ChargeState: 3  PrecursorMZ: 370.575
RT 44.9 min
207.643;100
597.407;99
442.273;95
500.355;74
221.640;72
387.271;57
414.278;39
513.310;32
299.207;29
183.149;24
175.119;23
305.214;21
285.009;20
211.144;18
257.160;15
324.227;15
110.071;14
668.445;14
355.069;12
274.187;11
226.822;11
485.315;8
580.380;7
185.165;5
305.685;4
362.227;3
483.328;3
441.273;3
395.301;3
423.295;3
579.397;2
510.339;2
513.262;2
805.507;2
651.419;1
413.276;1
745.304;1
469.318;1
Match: (+304.21)-HAPLLVR, very strong, 99%
PTMs: a TMTpro tag on the N-terminus
Chemical formula: C45[13C]7H89N13[15N]2O11
Monoisotopic mass: 1108.7042 Da
Matched intensity: 80%
Cleavages seen: 6 of 6
Stretches of unproven order: none
Assignments:
mz,ion
175.119,y1
274.187,y2
387.271,y3
500.355,y4
597.407,y5
299.207,y5(2+)
668.445,y6
442.273,b1
221.640,b1(2+)
513.310,b2
257.160,b2(2+)
305.685,b3(2+)
362.227,b4(2+)
483.328,y4-NH3
580.380,y5-NH3
651.419,y6-NH3
414.278,a1
485.315,a2
183.149,internal-PL-CO
211.144,internal-PL
324.227,internal-PLL
423.295,internal-PLLV
110.071,Imm-H
305.214,tag ion

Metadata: Cleavage enzyme: trypsin. Spectra from Orbitrap Fusion Lumos.